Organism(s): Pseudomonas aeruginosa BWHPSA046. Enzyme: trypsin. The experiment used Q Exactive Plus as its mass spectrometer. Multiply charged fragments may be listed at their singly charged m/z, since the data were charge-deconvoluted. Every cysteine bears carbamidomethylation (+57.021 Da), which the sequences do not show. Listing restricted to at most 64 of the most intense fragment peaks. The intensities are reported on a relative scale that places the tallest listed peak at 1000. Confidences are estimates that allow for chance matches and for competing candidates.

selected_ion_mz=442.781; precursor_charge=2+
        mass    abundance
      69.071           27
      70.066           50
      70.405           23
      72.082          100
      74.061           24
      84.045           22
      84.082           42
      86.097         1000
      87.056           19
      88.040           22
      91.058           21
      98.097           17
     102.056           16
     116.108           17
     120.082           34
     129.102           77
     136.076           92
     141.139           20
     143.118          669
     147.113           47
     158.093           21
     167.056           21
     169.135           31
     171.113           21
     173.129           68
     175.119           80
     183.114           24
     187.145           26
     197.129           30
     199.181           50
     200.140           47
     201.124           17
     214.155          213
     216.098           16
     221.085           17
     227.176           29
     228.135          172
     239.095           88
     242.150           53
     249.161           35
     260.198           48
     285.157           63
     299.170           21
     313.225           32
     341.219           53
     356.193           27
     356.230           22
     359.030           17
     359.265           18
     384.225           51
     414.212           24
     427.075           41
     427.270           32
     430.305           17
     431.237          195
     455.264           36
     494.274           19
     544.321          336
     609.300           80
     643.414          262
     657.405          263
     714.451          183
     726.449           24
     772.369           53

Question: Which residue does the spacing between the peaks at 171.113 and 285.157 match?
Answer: The gap is 114.044, which matches asparagine (N), residue mass 114.043.

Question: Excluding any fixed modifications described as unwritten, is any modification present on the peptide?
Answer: No reportable modification.

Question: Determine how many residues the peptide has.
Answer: 9 residues long.

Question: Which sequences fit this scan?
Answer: VANAVAVIK [0.98]

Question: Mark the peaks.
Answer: 72.08 is imm V; 84.08 is imm K-NH3; 86.10 is imm L/I; 87.06 is imm N; 129.10 is y1-H2O; 143.12 is a2; 147.11 is y1; 171.11 is b2; 242.15 is int(AVA); 260.20 is y2; 285.16 is b3; 341.22 is int(AVAV); 356.19 is b4; 359.27 is y3; 427.27 is a5; 430.31 is y4; 455.26 is b5; 714.45 is y7

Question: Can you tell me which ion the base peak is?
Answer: The ion imm L/I accounts for m/z 86.097: the immonium ion of leucine or isoleucine.